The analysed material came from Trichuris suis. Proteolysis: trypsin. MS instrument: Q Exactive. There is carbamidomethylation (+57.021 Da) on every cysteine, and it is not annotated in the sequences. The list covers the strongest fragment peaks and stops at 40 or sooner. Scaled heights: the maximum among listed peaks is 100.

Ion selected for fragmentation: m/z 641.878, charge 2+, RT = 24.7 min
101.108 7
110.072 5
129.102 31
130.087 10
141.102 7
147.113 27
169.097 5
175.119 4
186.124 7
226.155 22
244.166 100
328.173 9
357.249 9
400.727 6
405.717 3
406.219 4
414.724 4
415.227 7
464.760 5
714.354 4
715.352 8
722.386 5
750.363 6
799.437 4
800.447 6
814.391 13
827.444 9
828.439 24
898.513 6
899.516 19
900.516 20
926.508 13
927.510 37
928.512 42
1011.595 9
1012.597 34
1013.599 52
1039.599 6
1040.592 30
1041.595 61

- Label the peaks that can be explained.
  m/z 147.113: y1+
m/z 244.166: y2+
m/z 357.249: y3+
m/z 328.173: b3+
m/z 714.354: b7+
m/z 827.444: b8+
m/z 926.508: b9+
m/z 1039.599: b10+
m/z 129.102: y1-H2O+
m/z 130.087: y1-NH3+
m/z 226.155: y2-H2O+
m/z 898.513: a9+
m/z 1011.595: a10+
m/z 101.108: imm(K)

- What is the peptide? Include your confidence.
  {"GNRPTTSIVLPK": "confident, 99%"}

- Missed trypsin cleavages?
  Zero missed sites.

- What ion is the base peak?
  The peak at m/z 244.166 is the ion y2+, which here means the last 2 residues (PK), charge 1+.

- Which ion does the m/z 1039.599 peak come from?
  You are looking at b10+ at m/z 1039.599, which corresponds to the first 10 residues (GNRPTTSIVL), charge 1+.